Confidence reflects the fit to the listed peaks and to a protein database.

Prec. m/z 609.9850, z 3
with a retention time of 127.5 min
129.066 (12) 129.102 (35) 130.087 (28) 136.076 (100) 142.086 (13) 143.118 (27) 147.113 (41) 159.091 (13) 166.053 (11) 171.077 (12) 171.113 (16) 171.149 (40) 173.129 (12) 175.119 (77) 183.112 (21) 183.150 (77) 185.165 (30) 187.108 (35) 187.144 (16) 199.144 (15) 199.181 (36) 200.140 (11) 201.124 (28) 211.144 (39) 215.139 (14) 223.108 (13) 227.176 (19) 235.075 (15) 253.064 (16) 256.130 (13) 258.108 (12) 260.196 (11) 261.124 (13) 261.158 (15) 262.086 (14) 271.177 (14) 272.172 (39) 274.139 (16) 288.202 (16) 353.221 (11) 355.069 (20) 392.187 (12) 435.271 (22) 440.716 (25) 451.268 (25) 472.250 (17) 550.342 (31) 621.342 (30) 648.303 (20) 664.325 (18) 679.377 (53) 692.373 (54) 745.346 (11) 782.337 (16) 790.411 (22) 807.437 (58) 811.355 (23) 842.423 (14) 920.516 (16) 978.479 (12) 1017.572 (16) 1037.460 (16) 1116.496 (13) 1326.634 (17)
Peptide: TC(+57.02)SK(+58.01)LYPLQEVYIR (prob. 0.70) / another sequence or form (prob. 0.30)
Measured neutral mass: 1826.933 Da
Peak identities:
129.066 (12)[unknown] 129.102 (35)[unknown] 130.087 (28)[unknown] 136.076 (100)[imm Y] 142.086 (13)[unknown] 143.118 (27)[unknown] 147.113 (41)[unknown] 159.091 (13)[unknown] 166.053 (11)[unknown] 171.077 (12)[unknown] 171.113 (16)[unknown] 171.149 (40)[unknown] 173.129 (12)[unknown] 175.119 (77)[y_1] 183.112 (21)[unknown] 183.150 (77)[unknown] 185.165 (30)[unknown] 187.108 (35)[unknown] 187.144 (16)[unknown] 199.144 (15)[unknown] 199.181 (36)[unknown] 200.140 (11)[unknown] 201.124 (28)[unknown] 211.144 (39)[unknown] 215.139 (14)[unknown] 223.108 (13)[unknown] 227.176 (19)[unknown] 235.075 (15)[unknown] 253.064 (16)[unknown] 256.130 (13)[unknown] 258.108 (12)[unknown] 260.196 (11)[unknown] 261.124 (13)[unknown] 261.158 (15)[unknown] 262.086 (14)[b_2] 271.177 (14)[y_2-NH3] 272.172 (39)[unknown] 274.139 (16)[unknown] 288.202 (16)[y_2] 353.221 (11)[unknown] 355.069 (20)[unknown] 392.187 (12)[unknown] 435.271 (22)[unknown] 440.716 (25)[unknown] 451.268 (25)[y_3] 472.250 (17)[unknown] 550.342 (31)[unknown] 621.342 (30)[unknown] 648.303 (20)[b_5] 664.325 (18)[unknown] 679.377 (53)[y_5] 692.373 (54)[unknown] 745.346 (11)[unknown] 782.337 (16)[unknown] 790.411 (22)[y_6-NH3] 807.437 (58)[y_6] 811.355 (23)[unknown] 842.423 (14)[unknown] 920.516 (16)[y_7] 978.479 (12)[unknown] 1017.572 (16)[y_8] 1037.460 (16)[unknown] 1116.496 (13)[unknown] 1326.634 (17)[unknown]

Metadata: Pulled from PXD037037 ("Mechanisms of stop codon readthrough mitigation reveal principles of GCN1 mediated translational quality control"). Species listed for the study: Caenorhabditis elegans and Homo sapiens. Enzyme: trypsin. Instrument: Q Exactive HF; fragmentation: HCD.